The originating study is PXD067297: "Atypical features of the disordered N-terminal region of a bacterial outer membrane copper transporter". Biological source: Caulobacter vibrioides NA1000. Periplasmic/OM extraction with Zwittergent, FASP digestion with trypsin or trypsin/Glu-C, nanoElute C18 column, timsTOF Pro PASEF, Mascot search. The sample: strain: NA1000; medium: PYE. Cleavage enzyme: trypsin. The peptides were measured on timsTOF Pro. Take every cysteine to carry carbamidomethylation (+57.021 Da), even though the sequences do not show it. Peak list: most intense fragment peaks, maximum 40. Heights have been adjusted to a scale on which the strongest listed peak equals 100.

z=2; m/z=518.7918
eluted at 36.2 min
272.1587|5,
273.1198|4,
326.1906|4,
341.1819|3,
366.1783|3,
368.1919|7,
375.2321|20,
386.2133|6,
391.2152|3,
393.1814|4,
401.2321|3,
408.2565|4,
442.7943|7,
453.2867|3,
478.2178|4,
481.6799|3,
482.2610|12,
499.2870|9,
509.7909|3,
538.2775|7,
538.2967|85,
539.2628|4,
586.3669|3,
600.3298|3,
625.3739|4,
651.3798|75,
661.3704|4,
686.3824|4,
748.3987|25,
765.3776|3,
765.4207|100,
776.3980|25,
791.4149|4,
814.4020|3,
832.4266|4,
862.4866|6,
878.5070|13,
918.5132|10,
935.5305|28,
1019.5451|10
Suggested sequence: TGINLYSLR
Conf.: very strong
Competing matches: -
Formula: C46H77N13O14
Calculated mass: 1035.5713 Da
Error: -2.2 ppm
Protein: Putative acyl-CoA synthetase CCNA_01223 (CCNA_01223, A0A0H3C605)
Position in protein: 36-44
Precursor neutral mass: 1035.569 Da
Specificity: one end was not made by the enzyme
Peak assignments:
272.1587|5 [b3],
273.1198|4 [none],
326.1906|4 [y5 2+],
341.1819|3 [none],
366.1783|3 [none],
368.1919|7 [b4-H2O],
375.2321|20 [y3],
386.2133|6 [none],
391.2152|3 [none],
393.1814|4 [none],
401.2321|3 [none],
408.2565|4 [none],
442.7943|7 [none],
453.2867|3 [none],
478.2178|4 [none],
481.6799|3 [none],
482.2610|12 [b5-NH3],
499.2870|9 [b5],
509.7909|3 [parent-H2O 2+],
538.2775|7 [none],
538.2967|85 [y4],
539.2628|4 [none],
586.3669|3 [none],
600.3298|3 [none],
625.3739|4 [none],
651.3798|75 [y5],
661.3704|4 [none],
686.3824|4 [none],
748.3987|25 [y6-NH3],
765.3776|3 [none],
765.4207|100 [y6],
776.3980|25 [none],
791.4149|4 [none],
814.4020|3 [none],
832.4266|4 [none],
862.4866|6 [none],
878.5070|13 [y7],
918.5132|10 [y8-NH3],
935.5305|28 [y8],
1019.5451|10 [none]